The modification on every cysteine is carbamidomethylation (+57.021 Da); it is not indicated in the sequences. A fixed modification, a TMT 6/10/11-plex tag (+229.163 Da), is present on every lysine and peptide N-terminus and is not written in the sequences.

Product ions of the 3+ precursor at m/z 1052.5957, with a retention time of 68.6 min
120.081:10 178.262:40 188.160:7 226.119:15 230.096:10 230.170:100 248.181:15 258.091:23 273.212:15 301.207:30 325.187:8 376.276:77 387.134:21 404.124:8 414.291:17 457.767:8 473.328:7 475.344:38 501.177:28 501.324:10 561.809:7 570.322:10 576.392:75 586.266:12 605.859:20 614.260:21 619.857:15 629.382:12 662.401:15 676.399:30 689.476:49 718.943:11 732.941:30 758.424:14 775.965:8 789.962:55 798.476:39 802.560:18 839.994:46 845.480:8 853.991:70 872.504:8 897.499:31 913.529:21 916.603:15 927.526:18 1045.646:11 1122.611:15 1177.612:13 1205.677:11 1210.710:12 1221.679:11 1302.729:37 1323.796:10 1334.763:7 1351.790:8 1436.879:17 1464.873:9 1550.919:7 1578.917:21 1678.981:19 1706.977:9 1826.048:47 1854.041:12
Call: ALSQERPQVLLNQFPCENLLTVK (confidence 99%)
Calculated monoisotopic mass: 3154.7578 Da
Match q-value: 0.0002
Protein match: Tubulin tyrosine ligase-like family, member 12 (Ttll12, G3HXU0)
Position in protein: 357-379
Observed mass: 3154.765 Da
Residues the ladder does not order: P7-Q8
Fragment assignments: y1 at 376.276, y2 at 475.344, y3 at 576.392, y4 at 689.476, y5 at 802.560, y6 at 916.603, y7 at 1045.646, y8 at 1205.677, y9 at 1302.729, b1 at 301.207, b2 at 414.291, b3 at 501.324, b4 at 629.382, b5 at 758.424, b6(2+) at 457.767, b8(2+) at 570.322, b9(2+) at 619.857, b10 at 1351.790, b10(2+) at 676.399, b11 at 1464.873, b11(2+) at 732.941, b12 at 1578.917, b12(2+) at 789.962, b13 at 1706.977, b13(2+) at 853.991, b14 at 1854.041, b14(2+) at 927.526, b18(2+) at 1177.612, b6-17 at 897.499, b8-17 at 1122.611, b8-17(2+) at 561.809, b9-17 at 1221.679, b10-17 at 1334.763, b13-17(2+) at 845.480, a1 at 273.212, a3 at 473.328, a10 at 1323.796, a11 at 1436.879, a12 at 1550.919, a13 at 1678.981, a14 at 1826.048, int(PQ) at 226.119, int(PC-28) at 230.096, int(PC) at 258.091, int(PQV) at 325.187, int(PCE) at 387.134, int(CEN) at 404.124, int(PCEN) at 501.177, int(PCENL) at 614.260, immonium F at 120.081, whole tag at 230.170

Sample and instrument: The analysed material came from Cricetulus griseus. Recorded for this sample: tmt channels: CHO-K1-IgG cells, CHL-YN-IgG cells, lung tissue (triplicates); fraction: 12. The digestion used trypsin. Data were collected with HCD fragmentation on Orbitrap Fusion Lumos.